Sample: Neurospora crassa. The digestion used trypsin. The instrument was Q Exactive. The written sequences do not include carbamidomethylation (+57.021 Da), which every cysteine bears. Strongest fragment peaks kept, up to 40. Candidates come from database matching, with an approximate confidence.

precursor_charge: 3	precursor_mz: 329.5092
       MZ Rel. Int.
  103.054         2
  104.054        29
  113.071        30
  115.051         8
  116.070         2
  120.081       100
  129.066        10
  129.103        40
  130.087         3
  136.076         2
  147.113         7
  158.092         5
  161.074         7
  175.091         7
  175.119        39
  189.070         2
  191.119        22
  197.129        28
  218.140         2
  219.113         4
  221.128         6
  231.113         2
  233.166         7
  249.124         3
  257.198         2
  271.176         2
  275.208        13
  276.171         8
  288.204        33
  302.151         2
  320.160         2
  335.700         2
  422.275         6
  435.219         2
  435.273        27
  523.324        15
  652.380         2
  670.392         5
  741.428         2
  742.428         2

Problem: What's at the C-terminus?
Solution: Lysine, symbol K.

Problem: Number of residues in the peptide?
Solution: Residue count: 9.

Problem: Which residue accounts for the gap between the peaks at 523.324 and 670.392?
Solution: The gap is 147.068, which matches phenylalanine (F), residue mass 147.068.

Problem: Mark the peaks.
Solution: y1 147.113, y2 275.208, y3 422.275, y4 523.324, y5 670.392, y5^2 335.700, y6 741.428, b2 115.051, y1-H2O 129.103, y1-NH3 130.087, y2-H2O 257.198, y5-H2O 652.380, internal-AFT-H2O 302.151, internal-AFT 320.160, imm M 104.054, imm F 120.081

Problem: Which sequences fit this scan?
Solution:
  GGMAFTFKK 0.99

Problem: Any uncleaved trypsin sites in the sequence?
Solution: The peptide has 1, after K8.

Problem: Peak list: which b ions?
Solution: b2.

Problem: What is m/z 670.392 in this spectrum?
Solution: The signal at m/z 670.392 is annotated y5: the last 5 residues (FTFKK), charge 1+.

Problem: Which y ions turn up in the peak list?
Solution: y1, y2, y3, y4, y5 and y6.